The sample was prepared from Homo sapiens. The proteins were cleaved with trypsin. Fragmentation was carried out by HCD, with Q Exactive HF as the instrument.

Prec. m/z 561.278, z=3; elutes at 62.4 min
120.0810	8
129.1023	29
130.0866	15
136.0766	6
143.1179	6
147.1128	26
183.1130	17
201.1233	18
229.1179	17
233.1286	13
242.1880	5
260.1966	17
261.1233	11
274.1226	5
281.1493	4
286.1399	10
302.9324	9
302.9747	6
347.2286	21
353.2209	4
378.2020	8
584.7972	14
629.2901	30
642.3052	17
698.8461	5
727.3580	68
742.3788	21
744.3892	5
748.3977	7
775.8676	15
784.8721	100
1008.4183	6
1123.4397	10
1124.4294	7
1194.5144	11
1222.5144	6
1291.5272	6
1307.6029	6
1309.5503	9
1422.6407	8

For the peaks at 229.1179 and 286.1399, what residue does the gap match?
The residue matching the gap of 57.0220 is glycine (G), residue mass 57.0215.

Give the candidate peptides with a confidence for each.
IDGLDFCRDSNVSLK, probability 99%

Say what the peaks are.
Imm-F 120.0810
y(1)-H2O+ 129.1023
y(1)-NH3+ 130.0866
y(1)+ 147.1128
a(2)+ 201.1233
b(2)+ 229.1179
y(2)-H2O+ 242.1880
y(2)+ 260.1966
b(3)+ 286.1399
y(3)+ 347.2286
y(10)++ 584.7972
y(11)++ 642.3052
y(12)++ 698.8461
y(13)++ 727.3580
y(7)-H2O+ 744.3892
y(14)-H2O++ 775.8676
y(14)++ 784.8721
b(13)+ 1422.6407

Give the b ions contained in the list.
b2, b3 and b13.

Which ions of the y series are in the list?
y1, y2, y3, y10, y11, y12, y13 and y14.

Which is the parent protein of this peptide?
Histone acetyltransferase KAT6A (KAT6A, Q92794), residues 387 to 401.